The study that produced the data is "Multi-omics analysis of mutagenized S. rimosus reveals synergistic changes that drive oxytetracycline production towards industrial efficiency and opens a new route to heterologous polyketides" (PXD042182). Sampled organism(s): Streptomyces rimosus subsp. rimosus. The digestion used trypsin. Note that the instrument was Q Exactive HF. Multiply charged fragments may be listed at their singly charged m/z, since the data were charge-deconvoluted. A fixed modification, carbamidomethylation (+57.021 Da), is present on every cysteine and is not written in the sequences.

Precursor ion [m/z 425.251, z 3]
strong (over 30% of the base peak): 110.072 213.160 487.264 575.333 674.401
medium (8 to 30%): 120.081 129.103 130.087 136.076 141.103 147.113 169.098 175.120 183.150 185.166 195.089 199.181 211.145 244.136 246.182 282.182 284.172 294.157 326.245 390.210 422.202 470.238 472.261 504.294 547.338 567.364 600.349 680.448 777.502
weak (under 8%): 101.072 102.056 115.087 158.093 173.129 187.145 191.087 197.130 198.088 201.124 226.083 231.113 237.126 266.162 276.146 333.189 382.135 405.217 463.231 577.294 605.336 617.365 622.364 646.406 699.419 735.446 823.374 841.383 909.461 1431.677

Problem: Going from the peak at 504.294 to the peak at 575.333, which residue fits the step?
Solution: That is a gap of 71.039, so it matches alanine (A) (residue mass 71.037).

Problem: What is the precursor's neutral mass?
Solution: The expression (m/z − 1.00728) × 3 evaluates to 1272.731 Da.

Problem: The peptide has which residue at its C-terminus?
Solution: Residue: arginine (R).

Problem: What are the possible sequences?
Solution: HGVPLAVLPGGTR
Confidence: 0.99

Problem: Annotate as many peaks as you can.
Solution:
Imm-H: 110.072
y1-NH3: 158.093
y1: 175.120
int PL-CO: 183.150
int VL-CO: 185.166
b2: 195.089
int VP: 197.130
int PL: 211.145
int VL: 213.160
y5^2+: 244.136
a3: 266.162
b3-H2O: 276.146
int PLA: 282.182
b3: 294.157
y3: 333.189
y4: 390.210
y5-NH3: 470.238
y5: 487.264
b5: 504.294
a6: 547.338
b6: 575.333
y6: 600.349
a7: 646.406
b7: 674.401
y7: 699.419

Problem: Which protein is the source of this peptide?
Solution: Lipid kinase BmrU (bmrU, A0ABY3YV39), residues 300 to 312.